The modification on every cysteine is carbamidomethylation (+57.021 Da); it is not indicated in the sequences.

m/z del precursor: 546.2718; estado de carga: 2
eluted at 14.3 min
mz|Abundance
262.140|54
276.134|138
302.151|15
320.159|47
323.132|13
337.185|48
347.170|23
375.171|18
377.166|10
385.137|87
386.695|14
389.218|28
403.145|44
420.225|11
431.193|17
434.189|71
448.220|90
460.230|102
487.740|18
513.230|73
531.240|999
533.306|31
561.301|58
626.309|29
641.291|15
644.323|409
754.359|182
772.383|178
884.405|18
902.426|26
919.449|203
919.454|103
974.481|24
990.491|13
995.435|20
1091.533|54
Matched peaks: {"y2": 262.140, "int FQ": 276.134, "b3-H2O": 302.151, "b3": 320.159, "int AFQ": 347.170, "y3": 377.166, "int PGDD": 385.137, "y7++": 386.695, "int FQI": 389.218, "a4": 420.225, "b4-NH3": 431.193, "y4": 434.189, "b4": 448.220, "y8++": 460.230, "y5-H2O": 513.230, "y5": 531.240, "a5": 533.306, "b5": 561.301, "y6-H2O": 626.309, "y6": 644.323, "y7": 772.383, "y8-NH3": 902.426, "y8": 919.454, "y9": 990.491, "prec": 1091.533}
Top candidate: TAFQIPGDDK, confident
Chemical formula: C48H74N12O17; Precursor neutral mass: 1090.529 Da

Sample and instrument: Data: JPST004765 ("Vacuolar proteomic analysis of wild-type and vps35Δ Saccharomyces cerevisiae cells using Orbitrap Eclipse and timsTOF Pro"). Material from Saccharomyces cerevisiae was analysed. Protease for the digest: trypsin.